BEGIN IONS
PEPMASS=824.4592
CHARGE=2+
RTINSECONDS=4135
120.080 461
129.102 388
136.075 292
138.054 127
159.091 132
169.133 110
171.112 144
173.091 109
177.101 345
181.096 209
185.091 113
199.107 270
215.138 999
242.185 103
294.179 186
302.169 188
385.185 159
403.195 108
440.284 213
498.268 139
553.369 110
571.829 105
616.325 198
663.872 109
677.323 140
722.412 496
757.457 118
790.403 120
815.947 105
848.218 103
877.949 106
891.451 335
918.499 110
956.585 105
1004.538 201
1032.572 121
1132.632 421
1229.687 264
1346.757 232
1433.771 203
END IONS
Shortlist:
1) GFPTIKIFQKGESPV (prob. 99%)
Mods: none; Theoretical neutral mass: 1646.9032 Da; Precursor mass error: +0.4 ppm; Bond coverage: 8 of 14; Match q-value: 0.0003; Protein: Protein disulfide-isomerase A6 (PDIA6, Q15084); Location: 236-250; Protein's organism: Homo sapiens; Measured neutral mass: 1646.904 Da
Peaks accounted for: 120.080: Imm-F, 171.112: int(PT-CO), 177.101: a(2), 181.096: int(PT-H2O), 185.091: int(SP), 199.107: int(PT), 215.138: y(2), 242.185: int(IK), 302.169: y(3), 385.185: b(4)-H2O, 403.195: b(4), 440.284: int(PTIK), 498.268: b(5)-H2O, 553.369: int(PTIKI), 571.829: b(10)-H2O^2+, 616.325: y(6), 722.412: y(13)^2+, 757.457: b(7), 815.947: parent-NH3^2+, 891.451: y(8), 1004.538: y(9), 1032.572: b(9), 1132.632: y(10), 1433.771: b(13)

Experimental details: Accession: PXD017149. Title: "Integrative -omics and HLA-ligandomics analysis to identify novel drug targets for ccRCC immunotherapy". The sample originates from Homo sapiens. HLA class I (W6/32) and class II (Tü39, L243) peptide complexes immunoaffinity purified from tissue; peptides analysed by reversed-phase nanoLC-MS/MS on LTQ Orbitrap, five technical replicates per sample; Proteome Discoverer search, unspecific cleavage, 5% FDR. Sample details: material: tumor tissue; clinical group: clear cell renal cell carcinoma; extract: HLA class II peptides (Tü39 and L243 immunoprecipitation). These peptides were analyzed without prior protease digestion. Peptides were fragmented with HCD and the spectra were recorded on LTQ Orbitrap.